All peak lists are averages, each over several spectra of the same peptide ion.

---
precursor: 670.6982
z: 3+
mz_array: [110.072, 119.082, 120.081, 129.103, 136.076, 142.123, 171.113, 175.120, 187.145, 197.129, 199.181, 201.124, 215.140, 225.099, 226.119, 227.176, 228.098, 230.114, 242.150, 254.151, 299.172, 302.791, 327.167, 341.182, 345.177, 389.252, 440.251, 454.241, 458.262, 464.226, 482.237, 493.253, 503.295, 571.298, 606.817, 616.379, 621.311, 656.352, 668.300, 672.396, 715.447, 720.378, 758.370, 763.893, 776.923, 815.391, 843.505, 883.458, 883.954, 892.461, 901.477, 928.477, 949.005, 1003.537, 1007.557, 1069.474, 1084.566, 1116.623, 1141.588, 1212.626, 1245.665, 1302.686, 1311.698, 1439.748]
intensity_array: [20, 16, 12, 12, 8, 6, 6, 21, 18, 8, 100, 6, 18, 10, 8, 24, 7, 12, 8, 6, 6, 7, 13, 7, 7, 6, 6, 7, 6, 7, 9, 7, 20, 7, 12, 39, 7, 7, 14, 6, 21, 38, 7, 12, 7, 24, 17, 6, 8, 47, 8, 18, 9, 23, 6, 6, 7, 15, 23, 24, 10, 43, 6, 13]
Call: IISGISHGEIC(cam)QVLNTLR - near certain, 99%
Elemental formula: C86H148N26O27S
Calculated monoisotopic mass: 2009.0728 Da
Cleavages seen: 14 of 17
Ion assignments: 110.072: Imm-H, 171.113: internal GI, 175.120: y1, 199.181: a2, 201.124: internal IS, 225.099: internal SH, 227.176: b2, 345.177: internal SGIS, 389.252: y3, 503.295: y4, 616.379: y5, 715.447: y6, 720.378: y12 2+, 763.893: y13 2+, 843.505: y7, 883.458: y16-H2O 2+, 883.954: y16-NH3 2+, 892.461: y16 2+, 949.005: y17 2+, 1003.537: y8, 1007.557: b10, 1116.623: y9, 1245.665: y10, 1302.686: y11, 1439.748: y12
Probable second peptide in the scan: ITGSVLGAVAGGVIGHQFGGGR (3+), giving 215.140: b2, 458.262: b5, 493.253: y5, 621.311: y6, 758.370: y7, 815.391: y8, 928.477: y9, 1084.566: y11, 1141.588: y12, 1212.626: y13, 1311.698: y14

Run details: The sample material stems from Escherichia coli. The spectra were recorded with HCD fragmentation.